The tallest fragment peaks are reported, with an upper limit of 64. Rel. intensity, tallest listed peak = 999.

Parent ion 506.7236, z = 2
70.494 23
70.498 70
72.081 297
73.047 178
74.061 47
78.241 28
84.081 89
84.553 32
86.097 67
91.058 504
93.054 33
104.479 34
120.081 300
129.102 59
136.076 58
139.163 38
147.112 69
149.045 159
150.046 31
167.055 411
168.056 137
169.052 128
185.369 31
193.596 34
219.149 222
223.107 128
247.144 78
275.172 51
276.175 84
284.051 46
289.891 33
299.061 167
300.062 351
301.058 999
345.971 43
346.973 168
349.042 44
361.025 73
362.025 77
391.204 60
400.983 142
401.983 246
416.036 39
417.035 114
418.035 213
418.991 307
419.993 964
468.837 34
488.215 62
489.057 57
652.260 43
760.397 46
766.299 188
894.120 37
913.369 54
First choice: VFNSC[Carbamidomethyl]EEK [95%]
Modifications: carbamidomethylation on C5
Molecular formula: C42H65N11O16S
Error: -0.5 ppm
Cleavages seen: 4 of 7
Neutral mass: 1011.433 Da
Peak annotations:
m/z 72.081: imm(V)
m/z 84.081: imm(K-NH3)
m/z 120.081: imm(F)
m/z 129.102: y1-H2O
m/z 147.112: y1
m/z 219.149: a2
m/z 247.144: b2
m/z 652.260: y5
m/z 766.299: y6
m/z 913.369: y7

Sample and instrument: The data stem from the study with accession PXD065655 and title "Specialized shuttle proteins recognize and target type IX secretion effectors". Taxon: Flavobacterium johnsoniae. The study asks which PorP/SprF-like shuttle proteins recognize Type B C-terminal domains (CTDs) of type IX secretion substrates in Flavobacterium johnsoniae. Strains producing sfGFP fused to various CTDs, or periplasmic sfGFP as a control, were cross-linked and anti-GFP pull-downs were analysed by label-free quantitative proteomics, with three biological replicates each injected three times. Sample conditions: strain: CJ1827 (streptomycin-resistant derivative of ATCC 17061); material: cell lysate; medium: Casitone Yeast Extract (CYE); extract: anti-GFP co-immunoprecipitation after DSSO cross-linking. Proteolysis was carried out with trypsin. The mass spectrometer used for acquisition was Q Exactive Plus. Where isotope peaks gave a fragment's charge, it was converted to its singly charged m/z.